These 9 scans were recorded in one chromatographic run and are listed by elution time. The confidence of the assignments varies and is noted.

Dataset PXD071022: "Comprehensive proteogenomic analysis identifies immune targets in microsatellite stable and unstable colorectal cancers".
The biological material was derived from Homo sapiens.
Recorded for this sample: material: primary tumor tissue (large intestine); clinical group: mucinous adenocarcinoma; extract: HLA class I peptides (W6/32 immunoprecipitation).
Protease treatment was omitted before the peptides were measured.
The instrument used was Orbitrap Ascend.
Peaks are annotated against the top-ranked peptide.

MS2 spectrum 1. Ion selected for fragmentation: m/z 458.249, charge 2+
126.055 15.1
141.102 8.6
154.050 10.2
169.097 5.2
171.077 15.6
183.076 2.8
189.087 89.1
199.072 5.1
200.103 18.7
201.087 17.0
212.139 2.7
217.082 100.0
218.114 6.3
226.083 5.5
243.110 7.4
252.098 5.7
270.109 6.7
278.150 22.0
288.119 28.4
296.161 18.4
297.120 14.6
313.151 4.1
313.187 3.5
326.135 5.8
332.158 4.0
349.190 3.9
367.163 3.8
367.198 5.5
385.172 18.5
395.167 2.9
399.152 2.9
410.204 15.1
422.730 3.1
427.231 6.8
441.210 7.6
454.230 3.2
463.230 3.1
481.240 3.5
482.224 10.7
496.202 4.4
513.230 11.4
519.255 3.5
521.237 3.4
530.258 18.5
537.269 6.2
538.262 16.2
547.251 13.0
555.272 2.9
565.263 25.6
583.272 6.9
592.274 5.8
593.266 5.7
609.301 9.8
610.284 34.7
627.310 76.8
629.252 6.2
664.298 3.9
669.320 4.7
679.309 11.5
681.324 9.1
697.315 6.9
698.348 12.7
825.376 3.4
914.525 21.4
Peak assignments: none
Leading candidate: unassigned
Some peaks fit a peptide that may have been co-isolated: SEAPPTNQA (2+), giving b2 217.082, y2 218.114, b3 288.119, y3 332.158, b4 385.172, b5 482.224, y5 530.258, b6 583.272, y6 627.310, b7 697.315, y7 698.348, b8 825.376

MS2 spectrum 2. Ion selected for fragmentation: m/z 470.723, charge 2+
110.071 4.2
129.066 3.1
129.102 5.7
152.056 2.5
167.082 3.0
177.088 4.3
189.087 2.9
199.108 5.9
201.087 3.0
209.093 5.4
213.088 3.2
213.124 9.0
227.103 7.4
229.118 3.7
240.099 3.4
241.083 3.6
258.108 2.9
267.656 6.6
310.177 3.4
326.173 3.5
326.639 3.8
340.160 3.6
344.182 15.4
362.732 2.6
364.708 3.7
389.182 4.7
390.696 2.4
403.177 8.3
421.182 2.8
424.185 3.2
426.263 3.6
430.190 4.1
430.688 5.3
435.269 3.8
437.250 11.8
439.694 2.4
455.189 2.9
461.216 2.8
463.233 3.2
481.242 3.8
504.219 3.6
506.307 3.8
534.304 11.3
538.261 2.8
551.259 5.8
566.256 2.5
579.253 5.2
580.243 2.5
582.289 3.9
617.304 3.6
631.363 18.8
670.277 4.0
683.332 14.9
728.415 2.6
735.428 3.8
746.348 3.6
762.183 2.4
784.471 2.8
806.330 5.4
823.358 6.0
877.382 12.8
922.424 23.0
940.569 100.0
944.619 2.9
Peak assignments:
344.182	y3 +PEV
481.242	y4 +H
582.289	y5 +T
683.332	y6 +T
258.108	b2 +QE
823.358	b7
229.118	y2-18
326.173	y3-18
463.233	y4-18
240.099	b2-18
241.083	b2-17
579.253	b5-18
806.330	b7-17
403.177	b7-18^2
340.160	TTH internal
110.071	Imm-H
Leading candidate: QETTHPEV [98%]

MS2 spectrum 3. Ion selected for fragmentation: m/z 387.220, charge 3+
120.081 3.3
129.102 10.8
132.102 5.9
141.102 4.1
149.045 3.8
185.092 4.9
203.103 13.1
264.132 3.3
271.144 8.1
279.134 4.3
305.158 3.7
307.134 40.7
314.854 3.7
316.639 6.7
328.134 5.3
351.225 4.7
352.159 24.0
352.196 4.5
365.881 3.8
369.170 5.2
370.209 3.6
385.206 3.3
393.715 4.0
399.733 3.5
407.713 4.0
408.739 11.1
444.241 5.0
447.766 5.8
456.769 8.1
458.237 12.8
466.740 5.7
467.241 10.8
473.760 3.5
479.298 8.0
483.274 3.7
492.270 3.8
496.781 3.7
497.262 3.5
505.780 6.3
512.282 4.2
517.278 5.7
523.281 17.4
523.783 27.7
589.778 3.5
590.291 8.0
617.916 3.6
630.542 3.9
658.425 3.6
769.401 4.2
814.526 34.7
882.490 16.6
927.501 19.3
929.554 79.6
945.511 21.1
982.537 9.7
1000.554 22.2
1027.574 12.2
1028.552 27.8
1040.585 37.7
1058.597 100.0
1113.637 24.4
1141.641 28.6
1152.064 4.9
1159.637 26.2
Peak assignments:
132.102	y1 +I
658.425	y5
814.526	y6 +R
929.554	y7 +D
1058.597	y8 +E
393.715	b6^2
458.237	b7^2 +E
1028.552	b8 +L
456.769	y7-17^2
1040.585	y8-18
769.401	b6-17
385.206	b6-17^2
203.103	a2
1000.554	a8
1159.637	parent
Leading candidate: TEDRKRELI [98%]

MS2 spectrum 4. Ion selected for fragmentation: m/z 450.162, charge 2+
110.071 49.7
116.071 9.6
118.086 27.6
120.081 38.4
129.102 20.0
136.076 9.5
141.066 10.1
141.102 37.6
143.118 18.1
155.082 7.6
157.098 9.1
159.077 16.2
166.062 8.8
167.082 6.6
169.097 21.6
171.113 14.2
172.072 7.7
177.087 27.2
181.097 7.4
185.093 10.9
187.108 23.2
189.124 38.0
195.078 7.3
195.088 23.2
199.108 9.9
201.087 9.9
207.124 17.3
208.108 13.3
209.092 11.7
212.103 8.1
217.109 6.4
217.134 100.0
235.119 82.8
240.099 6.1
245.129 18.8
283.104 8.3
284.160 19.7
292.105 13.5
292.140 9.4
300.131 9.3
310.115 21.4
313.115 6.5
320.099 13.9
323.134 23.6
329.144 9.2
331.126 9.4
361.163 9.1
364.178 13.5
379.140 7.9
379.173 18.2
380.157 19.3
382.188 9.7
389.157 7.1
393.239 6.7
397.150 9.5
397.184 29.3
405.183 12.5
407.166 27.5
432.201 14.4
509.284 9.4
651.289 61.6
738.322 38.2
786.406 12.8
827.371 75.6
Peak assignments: none
Leading candidate: none found

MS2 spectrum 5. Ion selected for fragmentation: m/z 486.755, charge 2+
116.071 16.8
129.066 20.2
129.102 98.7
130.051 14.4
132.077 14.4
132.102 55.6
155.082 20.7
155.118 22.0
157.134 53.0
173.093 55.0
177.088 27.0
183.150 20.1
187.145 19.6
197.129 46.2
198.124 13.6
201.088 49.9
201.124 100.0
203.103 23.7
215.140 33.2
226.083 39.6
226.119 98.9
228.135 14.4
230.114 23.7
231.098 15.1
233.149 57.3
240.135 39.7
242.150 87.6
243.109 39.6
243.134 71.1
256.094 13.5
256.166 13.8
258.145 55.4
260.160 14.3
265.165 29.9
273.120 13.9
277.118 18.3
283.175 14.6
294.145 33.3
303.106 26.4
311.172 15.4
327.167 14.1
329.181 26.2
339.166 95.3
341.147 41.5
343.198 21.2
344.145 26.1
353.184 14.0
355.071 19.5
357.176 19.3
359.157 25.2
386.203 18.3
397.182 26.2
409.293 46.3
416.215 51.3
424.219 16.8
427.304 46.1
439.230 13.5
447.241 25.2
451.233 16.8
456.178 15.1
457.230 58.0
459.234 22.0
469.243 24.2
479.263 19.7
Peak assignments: none
Leading candidate: unassigned

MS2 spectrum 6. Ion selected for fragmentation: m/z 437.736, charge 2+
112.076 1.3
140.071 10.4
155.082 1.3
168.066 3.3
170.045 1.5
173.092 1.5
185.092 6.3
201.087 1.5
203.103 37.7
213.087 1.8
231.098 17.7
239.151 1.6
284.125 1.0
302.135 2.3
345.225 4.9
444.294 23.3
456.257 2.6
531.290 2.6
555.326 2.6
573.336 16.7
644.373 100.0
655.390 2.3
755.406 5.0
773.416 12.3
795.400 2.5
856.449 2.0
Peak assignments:
345.225	y3 +RGL
444.294	y4 +V
573.336	y5 +E
644.373	y6 +A
773.416	y7 +E
231.098	b2 +TE
302.135	b3 +A
555.326	y5-18
755.406	y7-18
213.087	b2-18
284.125	b3-18
203.103	a2
173.092	EA-28 internal
201.087	EA internal
456.257	AEVR internal
Leading candidate: TEAEVRGL [95%]

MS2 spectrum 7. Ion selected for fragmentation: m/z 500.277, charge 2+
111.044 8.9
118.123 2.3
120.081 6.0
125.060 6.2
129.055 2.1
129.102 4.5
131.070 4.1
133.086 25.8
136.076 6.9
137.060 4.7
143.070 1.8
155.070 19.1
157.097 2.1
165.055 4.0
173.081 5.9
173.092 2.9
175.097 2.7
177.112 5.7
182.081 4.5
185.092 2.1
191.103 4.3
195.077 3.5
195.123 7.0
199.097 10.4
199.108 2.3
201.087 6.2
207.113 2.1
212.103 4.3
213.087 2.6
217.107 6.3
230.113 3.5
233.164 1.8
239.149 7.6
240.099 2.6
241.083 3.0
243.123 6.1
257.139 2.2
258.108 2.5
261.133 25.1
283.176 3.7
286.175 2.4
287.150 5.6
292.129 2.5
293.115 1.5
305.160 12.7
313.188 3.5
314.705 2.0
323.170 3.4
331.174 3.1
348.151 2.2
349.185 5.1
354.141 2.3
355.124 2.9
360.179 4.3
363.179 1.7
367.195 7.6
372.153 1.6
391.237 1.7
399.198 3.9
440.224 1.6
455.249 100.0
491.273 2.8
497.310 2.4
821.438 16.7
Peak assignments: none
Leading candidate: none found

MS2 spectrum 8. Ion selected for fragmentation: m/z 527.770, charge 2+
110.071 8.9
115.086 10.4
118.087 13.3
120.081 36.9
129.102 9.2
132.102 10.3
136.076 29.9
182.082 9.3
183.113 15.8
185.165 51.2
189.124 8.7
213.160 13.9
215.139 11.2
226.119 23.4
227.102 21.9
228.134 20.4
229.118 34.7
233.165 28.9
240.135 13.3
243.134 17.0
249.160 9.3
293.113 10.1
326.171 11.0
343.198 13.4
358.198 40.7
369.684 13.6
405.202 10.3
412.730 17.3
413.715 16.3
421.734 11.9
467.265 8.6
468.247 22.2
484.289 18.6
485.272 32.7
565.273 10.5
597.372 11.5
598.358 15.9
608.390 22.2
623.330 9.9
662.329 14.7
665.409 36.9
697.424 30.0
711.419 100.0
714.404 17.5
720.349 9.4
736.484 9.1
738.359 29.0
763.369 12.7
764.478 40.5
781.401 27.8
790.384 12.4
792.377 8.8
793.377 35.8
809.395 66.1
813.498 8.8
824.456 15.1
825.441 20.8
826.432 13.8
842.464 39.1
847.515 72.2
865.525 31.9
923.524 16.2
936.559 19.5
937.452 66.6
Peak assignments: none
Leading candidate: unassigned
Some peaks fit a peptide that may have been co-isolated: VLQEKVPEI (2+), giving y1 132.102, b2 213.160, y3 358.198, b5 598.358, b6 697.424, y6 714.404, y7 842.464, b8 923.524

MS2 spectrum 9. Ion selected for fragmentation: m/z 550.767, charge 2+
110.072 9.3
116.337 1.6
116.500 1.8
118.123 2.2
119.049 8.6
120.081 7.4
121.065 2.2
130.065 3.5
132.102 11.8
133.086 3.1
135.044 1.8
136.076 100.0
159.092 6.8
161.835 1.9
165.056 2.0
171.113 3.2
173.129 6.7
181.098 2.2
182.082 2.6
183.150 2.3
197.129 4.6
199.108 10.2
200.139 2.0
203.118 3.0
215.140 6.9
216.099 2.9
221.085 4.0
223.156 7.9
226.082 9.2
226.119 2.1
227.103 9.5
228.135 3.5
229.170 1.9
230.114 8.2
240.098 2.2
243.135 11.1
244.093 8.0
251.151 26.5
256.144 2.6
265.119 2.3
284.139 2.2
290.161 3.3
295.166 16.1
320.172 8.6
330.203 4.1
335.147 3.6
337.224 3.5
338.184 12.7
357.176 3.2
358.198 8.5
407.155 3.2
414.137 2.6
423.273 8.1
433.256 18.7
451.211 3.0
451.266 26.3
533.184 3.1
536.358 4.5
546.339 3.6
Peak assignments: none
Leading candidate: none found